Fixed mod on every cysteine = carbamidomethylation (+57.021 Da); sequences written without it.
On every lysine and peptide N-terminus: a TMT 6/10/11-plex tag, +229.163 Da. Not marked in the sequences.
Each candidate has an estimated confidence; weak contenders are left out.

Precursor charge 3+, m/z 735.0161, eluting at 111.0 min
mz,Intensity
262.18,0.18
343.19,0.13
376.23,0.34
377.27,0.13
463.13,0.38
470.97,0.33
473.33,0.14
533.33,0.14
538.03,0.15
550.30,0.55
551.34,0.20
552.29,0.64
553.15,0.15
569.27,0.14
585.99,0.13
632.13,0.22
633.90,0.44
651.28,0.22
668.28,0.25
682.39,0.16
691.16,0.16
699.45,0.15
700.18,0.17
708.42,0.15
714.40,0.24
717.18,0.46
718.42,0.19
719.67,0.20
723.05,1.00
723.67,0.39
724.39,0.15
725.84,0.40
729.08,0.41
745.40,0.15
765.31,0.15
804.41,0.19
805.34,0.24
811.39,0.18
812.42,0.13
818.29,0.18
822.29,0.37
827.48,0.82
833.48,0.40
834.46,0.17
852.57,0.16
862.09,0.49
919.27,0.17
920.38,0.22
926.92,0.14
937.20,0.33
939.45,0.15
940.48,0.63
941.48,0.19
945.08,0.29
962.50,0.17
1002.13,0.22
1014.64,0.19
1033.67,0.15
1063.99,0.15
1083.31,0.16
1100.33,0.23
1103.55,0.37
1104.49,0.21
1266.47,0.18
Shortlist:
1) LPEIEEYYDGNTSSNSR | 0.99
PTMs: only the fixed ones; Monoisotopic mass: 2202.0280 Da; Explained intensity: 46%; Bonds covered: 14 of 16; From protein: ATP-dependent RNA helicase DDX50 (DDX50, Q9BQ39); Observed mass: 2202.026 Da; Order not shown by the fragments: P2-E3, S16-R17
Peak assignments: b12^2 (827.48) | b6 (940.48) | y5 (550.30) | b13-18^2 (862.09) | b8^2 (633.90) | precursor-18^3 (729.08) | y4 (463.13) | y8 (822.29) | b7 (1103.55) | y3 (376.23) | y9 (937.20) | y10 (1100.33) | y6 (651.28) | y11^2 (632.13) | b7 M+1 (1104.49) | b6 M+1 (941.48) | b8 (1266.47) | b5 (811.39) | y2 (262.18) | y14^2 or b12-18^2 (818.29) | b15-18^2 (962.50) | b4 (682.39) | b9^2 (691.16) | y7 (765.31) | b3 (569.27) | b1 (343.19)

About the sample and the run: Species: Homo sapiens. Digestion of the proteins employed trypsin. How were the spectra acquired? On Orbitrap Fusion, using CID. Fragment tolerance: 0.5 m/z.